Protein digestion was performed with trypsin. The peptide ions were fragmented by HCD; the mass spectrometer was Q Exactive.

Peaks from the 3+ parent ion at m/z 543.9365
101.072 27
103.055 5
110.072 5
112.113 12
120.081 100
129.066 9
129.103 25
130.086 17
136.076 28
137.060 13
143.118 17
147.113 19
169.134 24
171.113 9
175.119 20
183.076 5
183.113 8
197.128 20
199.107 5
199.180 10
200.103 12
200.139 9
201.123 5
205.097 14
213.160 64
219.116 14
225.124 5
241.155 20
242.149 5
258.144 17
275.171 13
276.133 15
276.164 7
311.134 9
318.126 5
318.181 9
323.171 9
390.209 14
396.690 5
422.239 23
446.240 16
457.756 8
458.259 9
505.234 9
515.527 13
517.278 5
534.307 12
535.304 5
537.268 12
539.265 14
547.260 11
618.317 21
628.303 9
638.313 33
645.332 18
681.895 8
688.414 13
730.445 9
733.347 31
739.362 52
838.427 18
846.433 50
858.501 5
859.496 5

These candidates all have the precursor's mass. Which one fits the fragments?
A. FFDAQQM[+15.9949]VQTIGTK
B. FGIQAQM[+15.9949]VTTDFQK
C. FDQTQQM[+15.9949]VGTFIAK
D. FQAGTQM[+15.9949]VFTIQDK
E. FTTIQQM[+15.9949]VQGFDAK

Answer: B (FGIQAQM[+15.9949]VTTDFQK). Per candidate, the matched b and y ions number 1 for A, 12 for B, 1 for C, 3 for D and 2 for E.

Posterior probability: 99%
Peak assignments: 120.081: imm(F), 739.362: y6, 638.313: y5, 733.347: y13-NH3++, 101.072: imm(Q), 129.103: y1-H2O, 422.239: y3, 147.113: y1, 645.332: b6, 838.427: y7, 258.144: y2-NH3, 130.086: y1-NH3, 446.240: b4, 205.097: b2, 275.171: y2, 537.268: y4, 628.303: b6-NH3, 318.181: b3, 517.278: b5